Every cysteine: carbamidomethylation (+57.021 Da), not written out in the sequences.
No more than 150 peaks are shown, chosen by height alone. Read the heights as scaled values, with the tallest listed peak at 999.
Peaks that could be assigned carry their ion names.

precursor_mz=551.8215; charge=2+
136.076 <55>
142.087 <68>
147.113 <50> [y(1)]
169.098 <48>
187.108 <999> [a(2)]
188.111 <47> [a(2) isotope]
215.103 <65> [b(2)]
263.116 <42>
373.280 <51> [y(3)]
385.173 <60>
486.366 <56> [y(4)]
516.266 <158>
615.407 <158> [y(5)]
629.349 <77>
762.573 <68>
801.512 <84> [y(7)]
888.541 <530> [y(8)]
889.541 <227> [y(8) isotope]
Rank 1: DVSSVELLLK (confident)
PTMs: none
Formula: C49H87N11O17
Precursor error: +0.3 ppm
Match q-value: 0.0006
Source protein: Spectrin beta chain, erythrocytic (Sptb, P15508)
Position in protein: 1925-1934
Neutral mass: 1101.628 Da
Order not shown by the fragments: D1-V2, S4-V5

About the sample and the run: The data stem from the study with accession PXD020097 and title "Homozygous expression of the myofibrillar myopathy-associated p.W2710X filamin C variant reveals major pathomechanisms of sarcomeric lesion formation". Sample species: Mus musculus. Sample details: material: soleus muscle fiber sarcoplasm, laser-microdissected; extract: tryptic digest. Peptides were produced with trypsin as the protease. Source instrument: Q Exactive.